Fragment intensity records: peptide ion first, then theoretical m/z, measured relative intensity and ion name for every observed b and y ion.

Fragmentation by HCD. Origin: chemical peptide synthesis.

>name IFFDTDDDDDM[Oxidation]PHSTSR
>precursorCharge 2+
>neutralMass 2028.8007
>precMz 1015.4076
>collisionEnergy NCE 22
Peak m/z & norm. int. & ion \\
175.119 & 4 & y1+ \\
261.160 & 22 & b2+ \\
262.151 & 10 & y2+ \\
363.199 & 16 & y3+ \\
408.228 & 6 & b3+ \\
450.231 & 31 & y4+ \\
523.255 & 10 & b4+ \\
587.290 & 8 & y5+ \\
624.303 & 6 & b5+ \\
684.342 & 61 & y6+ \\
739.330 & 14 & b6+ \\
754.284 & 33 & y13++ \\
811.797 & 24 & y14++ \\
831.378 & 33 & y7+ \\
854.357 & 16 & b7+ \\
885.331 & 100 & y15++ \\
946.405 & 20 & y8+ \\
958.866 & 27 & y16++ \\
969.384 & 14 & b8+ \\
1061.432 & 16 & y9+ \\
1084.411 & 12 & b9+ \\
1176.459 & 18 & y10+ \\
1199.438 & 18 & b10+ \\
1291.486 & 18 & y11+ \\
1346.473 & 20 & b11+ \\
1406.512 & 14 & y12+ \\
1507.560 & 14 & y13+ \\
1580.585 & 14 & b13+ \\
1622.587 & 10 & y14+ \\
1667.617 & 6 & b14+ \\
1768.664 & 4 & b15+ \\
1769.656 & 10 & y15+ \\
1855.696 & 2 & b16+ \\

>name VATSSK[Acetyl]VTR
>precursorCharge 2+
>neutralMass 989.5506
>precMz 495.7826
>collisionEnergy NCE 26
Peak m/z & norm. int. & ion \\
171.113 & 55 & b2+ \\
175.119 & 7 & y1+ \\
272.160 & 12 & b3+ \\
276.167 & 11 & y2+ \\
316.690 & 2 & y5++ \\
360.206 & 3 & y6++ \\
375.235 & 11 & y3+ \\
410.730 & 48 & y7++ \\
446.248 & 6 & y8++ \\
545.341 & 10 & y4+ \\
632.373 & 31 & y5+ \\
719.405 & 61 & y6+ \\
820.452 & 100 & y7+ \\
891.489 & 36 & y8+ \\

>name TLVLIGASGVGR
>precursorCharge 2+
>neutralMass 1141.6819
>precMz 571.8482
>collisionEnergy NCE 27
Peak m/z & norm. int. & ion \\
175.119 & 1 & y1+ \\
215.139 & 45 & b2+ \\
232.140 & 2 & y2+ \\
314.207 & 46 & b3+ \\
358.706 & 4 & y8++ \\
388.230 & 7 & y4+ \\
415.248 & 2 & y9++ \\
427.292 & 29 & b4+ \\
464.782 & 3 & y10++ \\
475.262 & 10 & y5+ \\
540.376 & 6 & b5+ \\
546.299 & 12 & y6+ \\
603.321 & 100 & y7+ \\
716.405 & 57 & y8+ \\
829.489 & 47 & y9+ \\
928.557 & 26 & y10+ \\

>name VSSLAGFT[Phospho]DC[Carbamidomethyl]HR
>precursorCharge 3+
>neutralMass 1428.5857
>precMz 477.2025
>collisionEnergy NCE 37
Peak m/z & norm. int. & ion \\
175.119 & 72 & y1+ \\
187.108 & 39 & b2+ \\
236.608 & 8 & y3++ \\
312.178 & 26 & y2+ \\
458.261 & 8 & b5+ \\
472.209 & 100 & y3+ \\
486.673 & 7 & y7++ \\
515.282 & 9 & b6+ \\
522.192 & 9 & y8++ \\
587.235 & 55 & y4+ \\
972.339 & 7 & y7+ \\